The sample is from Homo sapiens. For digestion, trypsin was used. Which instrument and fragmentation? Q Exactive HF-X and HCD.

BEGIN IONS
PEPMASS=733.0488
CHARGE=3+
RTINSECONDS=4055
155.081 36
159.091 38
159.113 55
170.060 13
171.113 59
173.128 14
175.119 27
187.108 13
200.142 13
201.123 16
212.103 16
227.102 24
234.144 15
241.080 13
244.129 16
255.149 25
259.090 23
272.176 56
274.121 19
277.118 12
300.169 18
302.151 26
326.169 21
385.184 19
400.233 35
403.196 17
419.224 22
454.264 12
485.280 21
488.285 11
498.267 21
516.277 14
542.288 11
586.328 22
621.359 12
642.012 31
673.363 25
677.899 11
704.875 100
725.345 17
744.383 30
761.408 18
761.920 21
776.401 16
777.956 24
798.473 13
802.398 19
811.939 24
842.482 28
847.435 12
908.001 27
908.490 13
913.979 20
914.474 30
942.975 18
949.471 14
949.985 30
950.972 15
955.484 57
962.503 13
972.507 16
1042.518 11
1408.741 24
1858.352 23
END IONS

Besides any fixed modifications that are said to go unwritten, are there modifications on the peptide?
Modifications to report: none.

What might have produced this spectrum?
LGCPGFTLPEVKPNPVEGGASK, probability 0.99

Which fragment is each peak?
{"y14²⁺": 704.875, "b2": 171.113, "y10": 955.484, "y19³⁺": 642.012, "y18²⁺ iso1": 914.474, "y8": 744.383, "int. PGF": 302.151, "y14": 1408.741, "y16²⁺": 811.939, "y5": 419.224, "int. PEV": 326.169, "y18²⁺": 913.979, "b3": 274.121, "y15²⁺": 761.408, "int. PGFT": 403.196, "y2": 234.144, "int. PGFTL": 516.277, "y19²⁺": 962.503, "int. PEVK": 454.264, "y21²⁺": 1042.518, "y11²⁺": 542.288}